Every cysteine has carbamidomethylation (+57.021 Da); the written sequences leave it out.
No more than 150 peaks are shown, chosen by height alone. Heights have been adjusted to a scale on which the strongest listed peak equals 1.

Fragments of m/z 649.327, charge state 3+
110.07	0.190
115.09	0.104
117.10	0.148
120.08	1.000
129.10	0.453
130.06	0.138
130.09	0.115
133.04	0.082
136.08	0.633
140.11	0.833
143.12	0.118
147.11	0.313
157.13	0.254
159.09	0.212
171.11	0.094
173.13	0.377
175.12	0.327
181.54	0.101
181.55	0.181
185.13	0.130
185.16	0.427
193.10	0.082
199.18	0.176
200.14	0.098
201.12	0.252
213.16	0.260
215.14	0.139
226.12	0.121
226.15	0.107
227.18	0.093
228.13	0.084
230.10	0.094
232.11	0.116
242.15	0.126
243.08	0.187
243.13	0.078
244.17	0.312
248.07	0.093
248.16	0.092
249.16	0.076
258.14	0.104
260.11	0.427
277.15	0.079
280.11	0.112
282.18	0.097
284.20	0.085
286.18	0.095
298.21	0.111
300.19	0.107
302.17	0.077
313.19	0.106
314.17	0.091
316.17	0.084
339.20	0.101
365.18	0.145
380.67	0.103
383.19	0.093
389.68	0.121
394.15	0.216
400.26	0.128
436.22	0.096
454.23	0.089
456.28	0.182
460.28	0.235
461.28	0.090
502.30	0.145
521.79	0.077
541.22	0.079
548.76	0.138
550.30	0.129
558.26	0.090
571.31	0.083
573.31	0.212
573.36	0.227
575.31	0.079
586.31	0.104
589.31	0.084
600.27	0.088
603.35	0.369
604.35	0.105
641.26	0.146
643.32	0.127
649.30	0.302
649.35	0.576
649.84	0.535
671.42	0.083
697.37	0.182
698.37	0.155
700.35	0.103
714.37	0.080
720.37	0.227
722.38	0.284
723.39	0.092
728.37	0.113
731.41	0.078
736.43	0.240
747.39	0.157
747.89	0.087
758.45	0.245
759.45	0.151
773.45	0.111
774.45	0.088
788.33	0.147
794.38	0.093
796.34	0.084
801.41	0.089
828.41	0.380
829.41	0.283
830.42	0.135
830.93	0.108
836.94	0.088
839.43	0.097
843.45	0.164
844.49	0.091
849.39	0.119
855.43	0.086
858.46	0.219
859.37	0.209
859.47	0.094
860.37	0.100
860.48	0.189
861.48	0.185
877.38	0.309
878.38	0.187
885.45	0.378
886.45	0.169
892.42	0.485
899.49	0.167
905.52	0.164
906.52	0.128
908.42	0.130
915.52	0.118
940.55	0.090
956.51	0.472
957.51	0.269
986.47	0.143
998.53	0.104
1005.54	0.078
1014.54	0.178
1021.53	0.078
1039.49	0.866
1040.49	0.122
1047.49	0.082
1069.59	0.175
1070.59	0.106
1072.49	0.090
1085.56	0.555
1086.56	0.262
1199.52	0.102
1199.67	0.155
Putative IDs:
  ESGDRNFAIGYYLK[+56.0262]EK (0.40)
  other (0.60)
Ion assignments: y1 at 147.11, y3 at 460.28, y4 at 573.36, y5 at 736.43, y6 at 899.49, y7 at 956.51, y8 at 1069.59, y13^2 at 836.94, b8 at 877.38, b10 at 1047.49, y1-H2O at 129.10, y1-NH3 at 130.09, y2-H2O at 258.14, b6-H2O at 641.26, b7-H2O at 788.33, b8-H2O at 859.37, a8 at 849.39, prec-H2O^3 at 643.32, internal AIG at 242.15, internal YLK[+56.0262] at 461.28, F immonium at 120.08, Y immonium at 136.08, b8-H2O 13C at 860.37, b8 13C at 878.38, y7 13C at 957.51, y8 13C at 1070.59

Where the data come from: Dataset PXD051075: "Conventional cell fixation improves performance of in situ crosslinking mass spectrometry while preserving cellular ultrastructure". The study covers Escherichia coli and Homo sapiens. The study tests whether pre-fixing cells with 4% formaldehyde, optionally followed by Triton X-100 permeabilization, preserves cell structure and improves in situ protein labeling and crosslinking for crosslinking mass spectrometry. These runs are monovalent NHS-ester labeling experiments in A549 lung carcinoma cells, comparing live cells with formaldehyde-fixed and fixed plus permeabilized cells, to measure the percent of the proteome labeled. The proteins underwent trypsin digestion. Recorded with HCD fragmentation (instrument: Orbitrap Eclipse).